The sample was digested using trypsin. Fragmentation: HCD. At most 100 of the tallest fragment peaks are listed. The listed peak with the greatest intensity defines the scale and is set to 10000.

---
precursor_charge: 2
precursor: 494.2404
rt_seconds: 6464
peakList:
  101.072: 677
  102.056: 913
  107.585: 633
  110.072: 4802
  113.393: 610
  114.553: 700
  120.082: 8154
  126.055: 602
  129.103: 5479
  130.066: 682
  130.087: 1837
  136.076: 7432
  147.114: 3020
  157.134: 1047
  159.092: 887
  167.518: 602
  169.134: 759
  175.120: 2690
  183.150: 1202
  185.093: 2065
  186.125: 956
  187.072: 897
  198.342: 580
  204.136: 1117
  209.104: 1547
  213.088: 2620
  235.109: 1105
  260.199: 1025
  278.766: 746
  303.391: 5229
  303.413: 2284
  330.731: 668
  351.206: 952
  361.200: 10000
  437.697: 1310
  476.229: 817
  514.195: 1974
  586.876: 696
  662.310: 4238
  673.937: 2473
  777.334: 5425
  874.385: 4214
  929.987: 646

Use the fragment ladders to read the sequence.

The precursor ion at m/z 494.2404 carries charge 2+, so its neutral mass is 986.466 Da.

y series, reading in from the C-terminus, initial value water plus a proton (19.018):
y1 175.120: +156.102 = R
y2 361.200: +186.080 = W
y3 476.229: +115.029 = D
y4 662.310: +186.081 = W
y5 777.334: +115.024 = D
y6 874.385: +97.051 = P
Spacing between the final y ion and MH+: 113.09 = L/I

Calculated mass 986.461 Da; matched peptide IPDWDWR. The masses do not tell L from I, so that choice is not read from the ladders.

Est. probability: 0.99
Peak assignments:
159.092 immonium W
175.120 y1
183.150 a2
361.200 y2
437.697 y6^2+
476.229 y3
514.195 PDWD internal
662.310 y4
777.334 y5
874.385 y6